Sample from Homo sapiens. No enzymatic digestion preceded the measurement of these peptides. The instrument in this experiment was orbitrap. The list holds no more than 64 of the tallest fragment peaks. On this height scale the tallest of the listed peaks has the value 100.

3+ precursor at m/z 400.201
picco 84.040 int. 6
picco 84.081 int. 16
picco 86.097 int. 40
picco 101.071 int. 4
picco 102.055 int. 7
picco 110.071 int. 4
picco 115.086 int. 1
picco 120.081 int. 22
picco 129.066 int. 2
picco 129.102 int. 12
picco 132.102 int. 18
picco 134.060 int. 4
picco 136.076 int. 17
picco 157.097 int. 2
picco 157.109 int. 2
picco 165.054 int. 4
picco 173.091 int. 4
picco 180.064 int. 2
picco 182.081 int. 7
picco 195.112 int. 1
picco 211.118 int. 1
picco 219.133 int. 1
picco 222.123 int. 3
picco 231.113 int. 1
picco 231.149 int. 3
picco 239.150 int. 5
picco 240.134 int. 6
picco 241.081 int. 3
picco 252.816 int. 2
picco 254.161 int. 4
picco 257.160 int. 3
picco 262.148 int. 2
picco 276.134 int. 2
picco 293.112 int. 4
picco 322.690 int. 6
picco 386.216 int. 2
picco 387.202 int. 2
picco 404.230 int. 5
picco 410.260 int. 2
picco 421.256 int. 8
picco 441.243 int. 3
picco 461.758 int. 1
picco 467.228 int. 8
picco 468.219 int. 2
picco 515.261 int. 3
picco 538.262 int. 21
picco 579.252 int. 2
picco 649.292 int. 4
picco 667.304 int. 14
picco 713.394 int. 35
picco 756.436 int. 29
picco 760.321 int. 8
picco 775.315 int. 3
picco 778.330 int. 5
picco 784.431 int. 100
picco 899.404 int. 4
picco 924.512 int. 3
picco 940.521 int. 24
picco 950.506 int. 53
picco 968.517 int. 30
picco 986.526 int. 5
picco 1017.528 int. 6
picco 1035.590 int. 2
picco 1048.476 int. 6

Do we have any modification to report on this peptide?
Nope.

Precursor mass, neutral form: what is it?
With 1.00728 as the proton mass, (m/z − 1.00728) × 3 = 1197.581 Da.

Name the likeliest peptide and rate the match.
KQFQEAREY
Confidence: almost certain
Competing matches: -

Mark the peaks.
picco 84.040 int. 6 unassigned
picco 84.081 int. 16 Imm-K-NH3
picco 86.097 int. 40 unassigned
picco 101.071 int. 4 Imm-Q
picco 102.055 int. 7 Imm-E
picco 110.071 int. 4 unassigned
picco 115.086 int. 1 unassigned
picco 120.081 int. 22 b2-H2O++
picco 129.066 int. 2 unassigned
picco 129.102 int. 12 unassigned
picco 132.102 int. 18 unassigned
picco 134.060 int. 4 unassigned
picco 136.076 int. 17 Imm-Y
picco 157.097 int. 2 unassigned
picco 157.109 int. 2 unassigned
picco 165.054 int. 4 unassigned
picco 173.091 int. 4 unassigned
picco 180.064 int. 2 unassigned
picco 182.081 int. 7 y1
picco 195.112 int. 1 unassigned
picco 211.118 int. 1 unassigned
picco 219.133 int. 1 unassigned
picco 222.123 int. 3 unassigned
picco 231.113 int. 1 unassigned
picco 231.149 int. 3 unassigned
picco 239.150 int. 5 b2-H2O
picco 240.134 int. 6 b2-NH3
picco 241.081 int. 3 unassigned
picco 252.816 int. 2 unassigned
picco 254.161 int. 4 unassigned
picco 257.160 int. 3 b2
picco 262.148 int. 2 unassigned
picco 276.134 int. 2 unassigned
picco 293.112 int. 4 y2-H2O
picco 322.690 int. 6 unassigned
picco 386.216 int. 2 b3-H2O
picco 387.202 int. 2 b3-NH3
picco 404.230 int. 5 b3
picco 410.260 int. 2 unassigned
picco 421.256 int. 8 unassigned
picco 441.243 int. 3 unassigned
picco 461.758 int. 1 unassigned
picco 467.228 int. 8 y3
picco 468.219 int. 2 unassigned
picco 515.261 int. 3 b4-NH3
picco 538.262 int. 21 y4
picco 579.252 int. 2 unassigned
picco 649.292 int. 4 y5-H2O
picco 667.304 int. 14 y5
picco 713.394 int. 35 unassigned
picco 756.436 int. 29 unassigned
picco 760.321 int. 8 unassigned
picco 775.315 int. 3 unassigned
picco 778.330 int. 5 y6-NH3
picco 784.431 int. 100 unassigned
picco 899.404 int. 4 unassigned
picco 924.512 int. 3 unassigned
picco 940.521 int. 24 unassigned
picco 950.506 int. 53 unassigned
picco 968.517 int. 30 unassigned
picco 986.526 int. 5 unassigned
picco 1017.528 int. 6 b8
picco 1035.590 int. 2 unassigned
picco 1048.476 int. 6 unassigned

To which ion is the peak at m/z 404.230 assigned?
The signal at m/z 404.230 is annotated b3: the first 3 residues (KQF), charge 1+.

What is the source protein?
Isthmin-1 (ISM1, B1AKI9), residues 456 to 464.